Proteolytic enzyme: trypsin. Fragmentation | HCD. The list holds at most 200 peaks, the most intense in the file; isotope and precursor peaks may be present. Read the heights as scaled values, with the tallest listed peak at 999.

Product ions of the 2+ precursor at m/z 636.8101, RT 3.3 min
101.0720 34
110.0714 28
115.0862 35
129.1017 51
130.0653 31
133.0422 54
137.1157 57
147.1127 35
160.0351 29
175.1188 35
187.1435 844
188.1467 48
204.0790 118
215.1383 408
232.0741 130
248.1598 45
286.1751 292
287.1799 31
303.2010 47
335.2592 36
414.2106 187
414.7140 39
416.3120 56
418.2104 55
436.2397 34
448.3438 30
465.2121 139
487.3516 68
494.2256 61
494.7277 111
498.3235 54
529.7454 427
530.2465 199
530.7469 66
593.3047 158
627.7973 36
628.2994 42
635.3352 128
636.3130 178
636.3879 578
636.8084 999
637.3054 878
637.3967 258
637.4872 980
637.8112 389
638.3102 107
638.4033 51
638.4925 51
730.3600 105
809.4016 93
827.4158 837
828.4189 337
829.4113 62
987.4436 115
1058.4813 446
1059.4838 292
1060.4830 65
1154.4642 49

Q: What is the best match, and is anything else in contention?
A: TIAC[+57.0215]PHKGC[+57.0215]TK
ID confidence: 0.99

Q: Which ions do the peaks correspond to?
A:
y1	147.11
y2	248.16
y4	465.21
y5	593.30
y6	730.36
y7	827.42
y7^2	414.21
y8	987.44
y8^2	494.23
y9	1058.48
y9^2	529.75
b2	215.14
b3	286.18
y1-18	129.10
y7-18	809.40
a2	187.14
precursor-17^2	628.30
precursor^2	636.81
AC[+57.0215]-28 internal	204.08
AC[+57.0215] internal	232.07
immonium H	110.07
immonium C(cam)	133.04
a2 isotope	188.15
b3 isotope	287.18
y7^2 isotope	414.71
y9^2 isotope	530.25
y9^2 2nd isotope	530.75
precursor^2 isotope	637.31
precursor^2 2nd isotope	637.81
precursor^2 3rd isotope	638.31
y7 isotope	828.42
y9 isotope	1059.48
y9 2nd isotope	1060.48

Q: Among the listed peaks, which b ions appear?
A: b2 and b3.

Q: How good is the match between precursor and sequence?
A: theoretical_mz=636.8130; error=-4.6 ppm.